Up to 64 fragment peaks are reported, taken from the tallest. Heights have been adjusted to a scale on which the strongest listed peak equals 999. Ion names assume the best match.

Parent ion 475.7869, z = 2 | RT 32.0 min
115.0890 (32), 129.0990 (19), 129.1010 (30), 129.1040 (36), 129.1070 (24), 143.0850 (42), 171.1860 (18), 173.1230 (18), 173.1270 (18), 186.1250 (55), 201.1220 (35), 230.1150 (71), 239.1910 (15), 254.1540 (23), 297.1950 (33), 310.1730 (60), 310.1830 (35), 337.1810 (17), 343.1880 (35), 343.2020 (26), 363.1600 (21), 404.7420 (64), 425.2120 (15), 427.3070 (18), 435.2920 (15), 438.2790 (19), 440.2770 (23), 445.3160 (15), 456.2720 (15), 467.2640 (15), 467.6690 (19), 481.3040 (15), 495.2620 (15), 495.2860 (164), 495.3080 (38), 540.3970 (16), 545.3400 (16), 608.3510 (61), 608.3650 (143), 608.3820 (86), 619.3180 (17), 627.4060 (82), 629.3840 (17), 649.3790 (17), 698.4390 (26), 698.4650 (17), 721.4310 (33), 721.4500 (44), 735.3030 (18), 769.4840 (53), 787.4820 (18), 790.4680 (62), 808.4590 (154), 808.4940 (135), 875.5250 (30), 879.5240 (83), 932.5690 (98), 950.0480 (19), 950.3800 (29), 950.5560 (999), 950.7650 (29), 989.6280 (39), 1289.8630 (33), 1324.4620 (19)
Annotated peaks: 230.1150: b3, 310.1730: y2, 343.2020: b4, 404.7420: y7++, 438.2790: y3, 440.2770: y8++, 495.2860: y4, 608.3820: y5, 721.4500: y6, 769.4840: b8, 790.4680: y7-H2O, 808.4940: y7, 879.5240: y8
Top candidate: AASLLGKKY - near certain
Modifications: none | Formula: C44H75N11O12 | Mass error: -0.4 ppm | Protein match: Nuclear autoantigenic sperm protein (NASP, P49321) | Organism: Homo sapiens | Residues whose order the peaks leave open: none

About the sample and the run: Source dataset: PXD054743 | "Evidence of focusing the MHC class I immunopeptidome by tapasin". Material from Homo sapiens was analysed. The study asks whether the peptide-editing chaperone tapasin focuses the MHC class I peptide repertoire toward high-affinity ligands. MHC class I peptides were eluted from 721.220 cells engineered to express tapasin and one of three closely related allomorphs: HLA-B*44:02 (tapasin dependent), HLA-B*44:05 (tapasin independent) or HLA-B*44:05 W147A (tapasin dependent). The peptides of each line were fractionated into pools and analysed by mass spectrometry. Recorded for this sample: strain: LCL 721.220; material: B-lymphoblast cell line; genotype: HLA-B*44:02 with tapasin; extract: MHC class I immunoaffinity purified peptides, acid eluted; fraction: 3. Sample preparation did not include digestion with a protease. The spectra were recorded on TripleTOF 5600.